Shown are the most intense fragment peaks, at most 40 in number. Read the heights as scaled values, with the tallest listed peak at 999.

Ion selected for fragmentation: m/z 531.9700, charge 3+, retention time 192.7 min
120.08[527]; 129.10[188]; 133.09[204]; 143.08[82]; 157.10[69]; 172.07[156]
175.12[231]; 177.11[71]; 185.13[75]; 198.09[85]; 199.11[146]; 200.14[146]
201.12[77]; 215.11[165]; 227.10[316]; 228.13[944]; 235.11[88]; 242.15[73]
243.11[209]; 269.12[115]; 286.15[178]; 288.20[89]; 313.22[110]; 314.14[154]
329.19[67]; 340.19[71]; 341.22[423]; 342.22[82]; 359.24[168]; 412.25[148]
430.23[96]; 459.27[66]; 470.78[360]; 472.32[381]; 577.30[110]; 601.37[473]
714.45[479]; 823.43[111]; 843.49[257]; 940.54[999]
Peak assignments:
  175.12 y1 +R
  288.20 y2 +L
  359.24 y3 +A
  472.32 y4 +L
  601.37 y5 +E
  714.45 y6 +I
  843.49 y7 +E
  940.54 y8 +P
  470.78 y8²⁺
  228.13 b2 +[Carbamyl]-AL
  341.22 b3 +I
  412.25 b4 +A
  342.22 y3-NH3
  200.14 a2
  313.22 a3
  172.07 int(GGG)
  185.13 int(IA)
  199.11 int(PE-CO)
  227.10 int(PE)
  242.15 int(IAG)
  243.11 int(AGGG)
Match: [Carbamyl]-ALIAGGGAPEIELALR
P(correct): 0.99
Mods: carbamylation on the N-terminus
Molecular formula: C70H120N20O22
Calculated monoisotopic mass: 1592.8886 Da
Error: -0.3 ppm
Explained intensity: 71%
Measured neutral mass: 1592.888 Da
Order not fixed by the main ion series: A1-L2, G5-A8

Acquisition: Organism: Homo sapiens. Sample details: run type: fraction series; strain: HEK293; material: cells; dose: 250 µg peptide; fraction: 01. Protease for the digest: trypsin. Fragmentation | HCD.